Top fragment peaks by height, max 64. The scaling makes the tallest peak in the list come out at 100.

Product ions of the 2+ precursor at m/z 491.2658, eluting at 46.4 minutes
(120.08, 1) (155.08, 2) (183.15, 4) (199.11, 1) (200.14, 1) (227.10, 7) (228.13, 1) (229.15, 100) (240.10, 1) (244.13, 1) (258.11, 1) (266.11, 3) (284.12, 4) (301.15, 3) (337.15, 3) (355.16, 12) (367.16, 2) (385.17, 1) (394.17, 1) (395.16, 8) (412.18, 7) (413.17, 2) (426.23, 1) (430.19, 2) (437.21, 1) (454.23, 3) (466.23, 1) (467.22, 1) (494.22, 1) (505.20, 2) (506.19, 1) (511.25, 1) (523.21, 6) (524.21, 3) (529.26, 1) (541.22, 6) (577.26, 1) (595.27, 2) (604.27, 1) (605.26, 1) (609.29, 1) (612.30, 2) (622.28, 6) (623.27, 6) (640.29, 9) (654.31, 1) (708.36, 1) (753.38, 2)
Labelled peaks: GP internal 155.08, PE-CO internal 199.11, QV-CO internal 200.14, PE internal 227.10, QV internal 228.13, y(2) 229.15, EQ-H2O internal 240.10, EQ internal 258.11, b(3)-H2O 266.11, b(3) 284.12, PEQ-H2O internal 337.15, PEQ internal 355.16, b(4)-H2O 395.16, GPEQ internal 412.18, b(4) 413.17, PEQV internal 454.23, b(5)-H2O 523.21, b(5)-NH3 524.21, b(5) 541.22, a(6) 612.30, b(6)-H2O 622.28, b(6)-NH3 623.27, b(6) 640.29, b(7) 753.38
First choice: EGPEQVIPI
Certainty: very strong
Formula: C44H72N10O15
Monoisotopic mass: 980.5179 Da
Explained intensity: 84%
Bonds covered: 5 of 8
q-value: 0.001
Observed mass: 980.517 Da
Specificity: one end was not made by the enzyme
Residues whose order the peaks leave open: E1-P3, P8-I9

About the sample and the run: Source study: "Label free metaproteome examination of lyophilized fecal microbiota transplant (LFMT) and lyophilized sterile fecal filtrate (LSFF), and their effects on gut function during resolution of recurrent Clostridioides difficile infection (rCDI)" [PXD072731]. Species of origin: Homo sapiens. Digested with trypsin. Data were collected with HCD fragmentation on Orbitrap Exploris 480.